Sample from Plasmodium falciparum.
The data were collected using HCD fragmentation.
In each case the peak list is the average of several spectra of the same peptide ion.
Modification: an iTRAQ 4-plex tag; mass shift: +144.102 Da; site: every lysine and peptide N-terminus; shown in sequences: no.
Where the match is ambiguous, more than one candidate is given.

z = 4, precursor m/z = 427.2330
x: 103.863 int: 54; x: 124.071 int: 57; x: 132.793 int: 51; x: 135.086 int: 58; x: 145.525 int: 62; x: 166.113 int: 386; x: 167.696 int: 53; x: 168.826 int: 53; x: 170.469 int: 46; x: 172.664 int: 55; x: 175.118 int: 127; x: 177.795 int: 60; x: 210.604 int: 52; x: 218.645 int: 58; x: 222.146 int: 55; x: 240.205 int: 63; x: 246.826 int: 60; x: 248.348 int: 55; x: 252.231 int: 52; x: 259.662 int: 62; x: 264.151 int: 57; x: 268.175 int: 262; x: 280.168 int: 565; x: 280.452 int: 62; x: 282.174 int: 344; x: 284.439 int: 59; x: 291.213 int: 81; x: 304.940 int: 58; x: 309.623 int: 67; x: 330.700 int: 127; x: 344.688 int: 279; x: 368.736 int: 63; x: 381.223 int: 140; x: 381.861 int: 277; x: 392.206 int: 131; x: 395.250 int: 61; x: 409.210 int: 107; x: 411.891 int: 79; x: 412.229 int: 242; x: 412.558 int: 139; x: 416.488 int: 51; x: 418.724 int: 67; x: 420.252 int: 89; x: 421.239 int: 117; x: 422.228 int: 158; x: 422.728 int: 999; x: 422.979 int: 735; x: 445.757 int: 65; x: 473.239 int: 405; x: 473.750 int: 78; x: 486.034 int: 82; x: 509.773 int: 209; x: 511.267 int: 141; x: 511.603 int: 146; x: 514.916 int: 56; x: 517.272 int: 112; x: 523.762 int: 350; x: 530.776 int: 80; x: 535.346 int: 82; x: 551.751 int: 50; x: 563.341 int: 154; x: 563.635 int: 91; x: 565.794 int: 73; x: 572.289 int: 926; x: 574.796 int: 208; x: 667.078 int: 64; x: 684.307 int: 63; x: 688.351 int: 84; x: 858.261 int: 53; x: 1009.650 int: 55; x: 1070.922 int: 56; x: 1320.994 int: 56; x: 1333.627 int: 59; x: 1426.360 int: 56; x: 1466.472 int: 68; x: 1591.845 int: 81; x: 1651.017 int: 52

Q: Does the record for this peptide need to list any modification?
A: No, there is none to report.

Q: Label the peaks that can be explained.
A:
y2++ 166.11
y1 175.12
y4++ 280.17
b3++ 282.17
b4++ 330.70
y5++ 344.69
b5++ 381.22
y9+++ 381.86
y6++ 409.21
prec-H2O++++ 422.73
prec-NH3++++ 422.98
y7++ 473.24
b7++ 509.77
b11+++ 511.27
b11+++ 13C 511.60
y8++ 523.76
a3 535.35
b3 563.34
y9++ 572.29
PTQEEV internal 684.31

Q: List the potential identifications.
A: RYVPTQEEVERR
Confidence in the match: 0.99
Other possibilities: none

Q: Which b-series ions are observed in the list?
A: b3, b4, b5, b7 and b11.

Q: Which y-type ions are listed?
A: y1, y2, y4, y5, y6, y7, y8 and y9.

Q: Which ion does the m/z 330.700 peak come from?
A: The annotation at m/z 330.700 is b4++, which stands for the first 4 residues (RYVP), charge 2+.